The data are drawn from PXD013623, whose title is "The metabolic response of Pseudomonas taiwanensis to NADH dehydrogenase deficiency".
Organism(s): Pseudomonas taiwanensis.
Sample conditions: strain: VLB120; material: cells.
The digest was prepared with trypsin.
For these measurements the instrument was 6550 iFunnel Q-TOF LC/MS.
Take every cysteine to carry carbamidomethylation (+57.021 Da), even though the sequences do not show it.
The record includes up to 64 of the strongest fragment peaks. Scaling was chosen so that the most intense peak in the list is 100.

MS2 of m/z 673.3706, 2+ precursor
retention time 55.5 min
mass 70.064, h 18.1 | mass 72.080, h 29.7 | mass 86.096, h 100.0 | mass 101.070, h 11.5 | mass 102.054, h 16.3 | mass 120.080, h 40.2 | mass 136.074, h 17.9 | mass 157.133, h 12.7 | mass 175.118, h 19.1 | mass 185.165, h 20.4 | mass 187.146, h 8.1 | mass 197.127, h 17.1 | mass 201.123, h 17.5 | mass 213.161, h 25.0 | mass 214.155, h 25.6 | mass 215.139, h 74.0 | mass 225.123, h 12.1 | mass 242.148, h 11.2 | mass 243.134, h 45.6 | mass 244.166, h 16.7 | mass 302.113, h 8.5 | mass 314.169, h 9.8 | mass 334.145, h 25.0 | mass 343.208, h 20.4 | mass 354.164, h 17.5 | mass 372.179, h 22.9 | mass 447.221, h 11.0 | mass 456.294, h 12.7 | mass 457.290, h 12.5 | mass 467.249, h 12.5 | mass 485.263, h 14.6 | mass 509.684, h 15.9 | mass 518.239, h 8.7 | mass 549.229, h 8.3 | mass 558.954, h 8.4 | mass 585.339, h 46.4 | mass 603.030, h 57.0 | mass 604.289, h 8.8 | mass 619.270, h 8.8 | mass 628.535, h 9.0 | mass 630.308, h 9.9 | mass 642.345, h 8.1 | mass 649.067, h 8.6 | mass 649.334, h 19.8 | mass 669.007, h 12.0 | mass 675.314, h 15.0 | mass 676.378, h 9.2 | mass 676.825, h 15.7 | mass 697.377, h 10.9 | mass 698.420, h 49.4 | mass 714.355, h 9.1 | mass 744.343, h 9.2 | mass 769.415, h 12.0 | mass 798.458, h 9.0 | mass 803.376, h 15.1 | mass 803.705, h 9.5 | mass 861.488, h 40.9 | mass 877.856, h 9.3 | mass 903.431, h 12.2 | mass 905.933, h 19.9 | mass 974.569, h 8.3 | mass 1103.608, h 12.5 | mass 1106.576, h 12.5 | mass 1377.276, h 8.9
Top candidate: EIELYIELPAR
Estimated confidence: 99%
Close rivals: n/a
Modified residues: none
Elemental formula: C62H100N14O19
Monoisotopic mass: 1344.7289 Da
Precursor mass error: -1.7 ppm
Backbone bonds with an ion: 8 of 10
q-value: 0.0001
Precursor neutral mass: 1344.727 Da
Peak assignments:
- 70.064: imm P
- 86.096: imm L/I
- 102.054: a1
- 136.074: imm Y
- 175.118: y1
- 215.139: a2
- 225.123: b2-H2O
- 243.134: b2
- 343.208: y3
- 354.164: b3-H2O
- 372.179: b3
- 456.294: y4
- 467.249: b4-H2O
- 485.263: b4
- 585.339: y5
- 630.308: b5-H2O
- 698.420: y6
- 861.488: y7
- 974.569: y8
- 1103.608: y9